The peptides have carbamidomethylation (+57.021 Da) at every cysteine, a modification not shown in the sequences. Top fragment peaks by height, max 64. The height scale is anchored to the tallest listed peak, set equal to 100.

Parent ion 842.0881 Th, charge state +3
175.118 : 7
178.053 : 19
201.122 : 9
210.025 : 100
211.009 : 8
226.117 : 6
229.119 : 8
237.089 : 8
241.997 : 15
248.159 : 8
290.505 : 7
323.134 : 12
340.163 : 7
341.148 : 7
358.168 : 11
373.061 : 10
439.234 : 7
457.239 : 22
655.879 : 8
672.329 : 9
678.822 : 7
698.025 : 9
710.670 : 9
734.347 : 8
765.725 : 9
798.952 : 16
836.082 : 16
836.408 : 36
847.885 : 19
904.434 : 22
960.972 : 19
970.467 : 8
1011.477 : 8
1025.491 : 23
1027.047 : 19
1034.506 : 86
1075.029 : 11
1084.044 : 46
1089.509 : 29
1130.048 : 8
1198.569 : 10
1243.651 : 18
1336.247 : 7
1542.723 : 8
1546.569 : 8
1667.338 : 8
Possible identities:
* DNKVFILGEEVGQYQGAYKVTK plus a potassium ion in place of a proton (+37.956 Da), site not determined (40%)
* something else (60%)
Fragment annotation: 201.122 is int(VT), 229.119 is int(EV), 248.159 is y2, 340.163 is b3-H2O, 341.148 is b3-NH3, 358.168 is b3, 439.234 is b4-H2O, 457.239 is b4, 734.347 is b13^2+, 765.725 is y20^3+, 836.082 is precursor-H2O^3+, 836.408 is precursor-NH3^3+, 847.885 is y15^2+, 904.434 is y16^2+, 960.972 is y17^2+, 1025.491 is y18-H2O^2+, 1034.506 is y18^2+, 1075.029 is y19-H2O^2+, 1084.044 is y19^2+, 1089.509 is b19^2+, 1130.048 is b20-H2O^2+

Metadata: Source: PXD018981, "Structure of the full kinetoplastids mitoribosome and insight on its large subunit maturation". The study covers Leishmania tarentolae and Trypanosoma cruzi cruzi. For digestion, trypsin was used. Instrument of acquisition: Q Exactive.